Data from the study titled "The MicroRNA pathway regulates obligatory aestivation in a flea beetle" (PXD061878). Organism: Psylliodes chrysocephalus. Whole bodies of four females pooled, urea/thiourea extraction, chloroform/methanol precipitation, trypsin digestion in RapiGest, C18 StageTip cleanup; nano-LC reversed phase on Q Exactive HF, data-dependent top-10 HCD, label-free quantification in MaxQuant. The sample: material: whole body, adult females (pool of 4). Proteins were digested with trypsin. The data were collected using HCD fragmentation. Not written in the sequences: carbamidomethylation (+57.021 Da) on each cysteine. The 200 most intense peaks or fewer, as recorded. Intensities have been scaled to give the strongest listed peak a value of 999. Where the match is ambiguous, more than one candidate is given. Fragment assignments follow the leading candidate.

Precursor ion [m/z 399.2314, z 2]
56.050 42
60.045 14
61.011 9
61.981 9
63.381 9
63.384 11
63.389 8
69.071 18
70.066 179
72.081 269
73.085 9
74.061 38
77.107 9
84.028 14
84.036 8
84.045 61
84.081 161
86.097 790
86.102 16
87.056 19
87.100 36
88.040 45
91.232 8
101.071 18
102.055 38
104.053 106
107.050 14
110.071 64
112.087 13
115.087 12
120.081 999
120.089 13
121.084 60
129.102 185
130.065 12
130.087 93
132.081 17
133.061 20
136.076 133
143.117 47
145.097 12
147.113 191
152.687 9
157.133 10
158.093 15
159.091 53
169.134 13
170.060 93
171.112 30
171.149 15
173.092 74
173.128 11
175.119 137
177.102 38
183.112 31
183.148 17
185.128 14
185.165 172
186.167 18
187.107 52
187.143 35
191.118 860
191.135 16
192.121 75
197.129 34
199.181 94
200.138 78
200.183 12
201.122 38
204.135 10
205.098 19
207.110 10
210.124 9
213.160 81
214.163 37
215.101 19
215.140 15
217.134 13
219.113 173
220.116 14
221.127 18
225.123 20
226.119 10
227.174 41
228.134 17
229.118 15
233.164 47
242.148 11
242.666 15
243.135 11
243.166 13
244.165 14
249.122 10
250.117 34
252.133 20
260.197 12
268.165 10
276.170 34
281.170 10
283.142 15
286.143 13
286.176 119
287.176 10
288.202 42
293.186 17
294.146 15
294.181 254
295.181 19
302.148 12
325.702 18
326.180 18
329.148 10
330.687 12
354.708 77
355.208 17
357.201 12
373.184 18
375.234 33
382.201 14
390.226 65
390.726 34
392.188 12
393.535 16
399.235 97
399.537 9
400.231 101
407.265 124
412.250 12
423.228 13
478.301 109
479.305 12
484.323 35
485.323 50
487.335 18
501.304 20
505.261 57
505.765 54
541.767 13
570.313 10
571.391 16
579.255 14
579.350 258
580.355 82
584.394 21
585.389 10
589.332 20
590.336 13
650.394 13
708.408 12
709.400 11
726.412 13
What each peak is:
147.113 → y(1) +K
294.181 → y(2) +F
407.265 → y(3) +L
478.301 → y(4) +A
579.350 → y(5) +T
726.412 → y(6) +F
219.113 → b(2) +AF
129.102 → y(1)-H2O
130.087 → y(1)-NH3
276.170 → y(2)-H2O
281.170 → y(5)-H2O++
708.408 → y(6)-H2O
354.708 → y(6)-H2O++
302.148 → b(3)-H2O
373.184 → b(4)-H2O
191.118 → a(2)
390.226 → parent-H2O++
145.097 → int(TA-CO)
157.133 → int(AL-CO)
173.092 → int(TA)
185.128 → int(AL)
221.127 → int(FT-CO)
249.122 → int(FT)
268.165 → int(TAL-H2O)
286.176 → int(TAL)
74.061 → imm T
84.081 → imm K-NH3
86.097 → imm L/I
120.081 → imm F
87.100 → imm L/I 13C
121.084 → imm F 13C
192.121 → a(2) 13C
220.116 → b(2) 13C
287.176 → int(TAL) 13C
355.208 → y(6)-H2O++ 13C
390.726 → parent-H2O++ 13C
479.305 → y(4) 13C
580.355 → y(5) 13C
Likeliest peptide: AFTALFK
Estimated confidence: 99%
Elemental formula: C40H60N8O9
Theoretical neutral mass: 796.4483 Da
Mass error: -0.1 ppm
Cleavages seen: 6 of 6
Protein match: Ubiquitin-protein ligase E3A (PSYICH_LOCUS14270, A0A9P0GKC3)
Protein positions: 256-262
Precursor neutral mass: 796.448 Da
Order taken from the database: none